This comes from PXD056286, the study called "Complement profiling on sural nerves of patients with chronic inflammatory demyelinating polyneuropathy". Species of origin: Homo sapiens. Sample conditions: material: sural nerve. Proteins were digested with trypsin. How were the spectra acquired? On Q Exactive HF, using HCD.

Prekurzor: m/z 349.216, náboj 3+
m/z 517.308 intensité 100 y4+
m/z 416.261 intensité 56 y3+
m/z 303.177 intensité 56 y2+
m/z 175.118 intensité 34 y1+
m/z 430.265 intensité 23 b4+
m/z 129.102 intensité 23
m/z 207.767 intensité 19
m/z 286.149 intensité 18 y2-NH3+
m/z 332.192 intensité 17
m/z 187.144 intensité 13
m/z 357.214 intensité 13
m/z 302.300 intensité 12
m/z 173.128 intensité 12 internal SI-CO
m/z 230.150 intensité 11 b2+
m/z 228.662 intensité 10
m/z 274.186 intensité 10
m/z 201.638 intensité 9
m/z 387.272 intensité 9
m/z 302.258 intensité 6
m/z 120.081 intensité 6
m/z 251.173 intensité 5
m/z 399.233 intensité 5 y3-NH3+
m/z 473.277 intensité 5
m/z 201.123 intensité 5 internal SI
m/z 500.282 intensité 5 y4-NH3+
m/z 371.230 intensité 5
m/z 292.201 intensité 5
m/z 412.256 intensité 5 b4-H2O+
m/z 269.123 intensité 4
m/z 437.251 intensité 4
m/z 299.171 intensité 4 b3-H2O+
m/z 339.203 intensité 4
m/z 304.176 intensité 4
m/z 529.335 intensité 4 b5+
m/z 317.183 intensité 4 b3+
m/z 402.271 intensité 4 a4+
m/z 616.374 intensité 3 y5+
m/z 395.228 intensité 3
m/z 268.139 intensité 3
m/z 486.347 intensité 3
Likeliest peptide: TKSIVTLQR
Confidence: 99%
Alternatives: none
Modified residues: none
Chemical formula: C45H84N14O14
Theoretical neutral mass: 1044.6291 Da
Taxon: Homo sapiens
Observed mass: 1044.626 Da
Order taken from the database: T1-K2